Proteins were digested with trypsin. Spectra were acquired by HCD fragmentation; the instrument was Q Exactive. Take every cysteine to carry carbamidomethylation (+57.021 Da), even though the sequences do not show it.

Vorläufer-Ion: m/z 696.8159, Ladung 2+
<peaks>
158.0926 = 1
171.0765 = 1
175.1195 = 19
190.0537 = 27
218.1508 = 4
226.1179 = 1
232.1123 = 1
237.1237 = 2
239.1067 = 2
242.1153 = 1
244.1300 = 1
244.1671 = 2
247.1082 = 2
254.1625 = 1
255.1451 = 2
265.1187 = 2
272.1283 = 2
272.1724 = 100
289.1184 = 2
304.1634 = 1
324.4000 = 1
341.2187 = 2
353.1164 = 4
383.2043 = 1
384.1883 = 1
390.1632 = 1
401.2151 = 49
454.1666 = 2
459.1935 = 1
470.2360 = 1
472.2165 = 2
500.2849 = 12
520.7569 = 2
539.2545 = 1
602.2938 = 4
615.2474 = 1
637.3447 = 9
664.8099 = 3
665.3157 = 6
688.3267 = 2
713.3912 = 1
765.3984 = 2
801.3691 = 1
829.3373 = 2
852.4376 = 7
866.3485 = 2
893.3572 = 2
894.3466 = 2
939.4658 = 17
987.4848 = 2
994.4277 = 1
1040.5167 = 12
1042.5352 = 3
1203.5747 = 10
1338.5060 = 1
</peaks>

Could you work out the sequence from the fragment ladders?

Precursor record: m/z 696.8159 | charge 2+ | neutral mass 1391.617 Da.

y series from the C-terminal end, starting value H2O + H+ (19.018):
y1 175.1195: +156.1017 = R
y2 304.1634: +129.0439 = E
y3 401.2151: +97.0517 = P
y4 500.2849: +99.0698 = V
y5 637.3447: +137.0598 = H
y6 765.3984: +128.0537 = Q
y7 852.4376: +87.0392 = S
y8 939.4658: +87.0282 = S
y9 1040.5167: +101.0509 = T
y10 1203.5747: +163.0580 = Y
Remainder from the last y ion to MH+: 189.05 = M(+15.99) with the terminal +42.01

b series | from N-terminus | start H+ (1.007):
b1 190.0537: +189.0464 = M(+15.99) with the terminal +42.01
b2 353.1164: +163.0627 = Y
b3 454.1666: +101.0502 = T
b? 893.3572: +439.1906 = residues not identified by this step

Spectrum assigned to [Acetyl]-M[Oxidation]YTSSQHVPER (calc. 1391.614 Da).

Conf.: 0.99
Ion assignments:
158.0926	y1-NH3
175.1195	y1
190.0537	b1
237.1237	internal YT-CO
247.1082	internal YT-H2O
265.1187	internal YT
289.1184	b2-CH4SO
304.1634	y2
353.1164	b2
383.2043	y6++
384.1883	y3-NH3
401.2151	y3
454.1666	b3
470.2360	y8++
500.2849	y4
520.7569	y9++
602.2938	y10++
637.3447	y5
765.3984	y6
852.4376	y7
893.3572	b7
939.4658	y8
1040.5167	y9
1203.5747	y10